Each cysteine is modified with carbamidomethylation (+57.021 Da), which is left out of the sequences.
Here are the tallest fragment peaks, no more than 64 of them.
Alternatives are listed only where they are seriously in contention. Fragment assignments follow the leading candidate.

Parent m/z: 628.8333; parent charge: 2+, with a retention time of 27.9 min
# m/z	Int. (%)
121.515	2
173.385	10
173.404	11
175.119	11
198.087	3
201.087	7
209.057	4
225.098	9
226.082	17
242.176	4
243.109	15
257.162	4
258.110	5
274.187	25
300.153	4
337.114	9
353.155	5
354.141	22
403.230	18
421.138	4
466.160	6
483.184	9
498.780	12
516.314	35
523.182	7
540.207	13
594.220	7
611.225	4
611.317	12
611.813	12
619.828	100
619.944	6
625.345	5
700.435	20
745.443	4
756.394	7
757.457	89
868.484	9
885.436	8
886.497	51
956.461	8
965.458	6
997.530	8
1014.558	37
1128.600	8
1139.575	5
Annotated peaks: 619.828: precursor-18(2+); 757.457: y7; 886.497: y8; 1014.558: y9; 516.314: y4; 274.187: y2; 354.141: b3-17; 700.435: y6; 403.230: y3; 226.082: b2-17; 243.109: b2; 540.207: b5-17; 498.780: y9-18(2+); 175.119: y1; 483.184: b4-17; 868.484: y8-18; 225.098: b2-18; 1128.600: y10; 997.530: y9-17; 353.155: b3-18; 258.110: int QE; 257.162: y2-17
ID: QNQEGAILEVR (confidence 99%)
Modified residues: none
Molecular formula: C52H89N17O19
Error: -0.0 ppm
Matched intensity: 77%
From protein: Cyclic di-GMP phosphodiesterase Gmr (gmr5, A0A0D8FU03)
Location: 110-120
Taxon: Ferrimicrobium acidiphilum
Residues whose order the peaks leave open: A6-I7

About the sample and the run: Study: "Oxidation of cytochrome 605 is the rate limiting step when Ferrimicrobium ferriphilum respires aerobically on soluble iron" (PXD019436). Organism: Ferrimicrobium acidiphilum DSM 19497. Sample conditions: run type: fraction series; strain: DSM 19497; material: cells; fraction: basic reverse phase fraction 04. Proteolytic enzyme: trypsin. The spectra come from Orbitrap Fusion, and fragmentation was by HCD.